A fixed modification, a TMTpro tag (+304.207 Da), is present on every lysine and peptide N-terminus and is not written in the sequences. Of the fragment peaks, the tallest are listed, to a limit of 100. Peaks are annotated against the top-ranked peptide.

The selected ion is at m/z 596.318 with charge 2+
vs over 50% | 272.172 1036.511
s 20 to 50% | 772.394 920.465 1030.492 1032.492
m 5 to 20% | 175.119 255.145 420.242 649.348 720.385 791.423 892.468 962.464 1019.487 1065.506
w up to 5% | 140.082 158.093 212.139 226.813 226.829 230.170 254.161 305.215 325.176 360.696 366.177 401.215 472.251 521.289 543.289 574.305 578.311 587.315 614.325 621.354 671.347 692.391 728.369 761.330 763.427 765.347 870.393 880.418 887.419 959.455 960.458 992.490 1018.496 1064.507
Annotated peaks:
* 175.119 = y1+ +R
* 272.172 = y2+ +P
* 401.215 = y3+ +E
* 472.251 = y4+ +A
* 543.289 = y5+ +A
* 614.325 = y6+ +A
* 671.347 = y7+ +G
* 772.394 = y8+ +T
* 420.242 = b1+ +D
* 521.289 = b2+ +T
* 578.311 = b3+ +G
* 649.348 = b4+ +A
* 720.385 = b5+ +A
* 791.423 = b6+ +A
* 920.465 = b7+ +E
* 158.093 = y1-NH3+
* 254.161 = y2-H2O+
* 255.145 = y2-NH3+
* 621.354 = a4+
* 692.391 = a5+
* 763.427 = a6+
* 892.468 = a7+
* 587.315 = prec-H2O++
* 305.215 = cleaved tag
What it could be: {"DTGAAAEPR": "99%"}
Modifications: only the fixed ones
Calculated monoisotopic mass: 1190.6216 Da
Matched intensity: 57%
Cleavages seen: 8 of 8

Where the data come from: The proteins underwent trypsin digestion. Acquisition instrument: Orbitrap Fusion Lumos.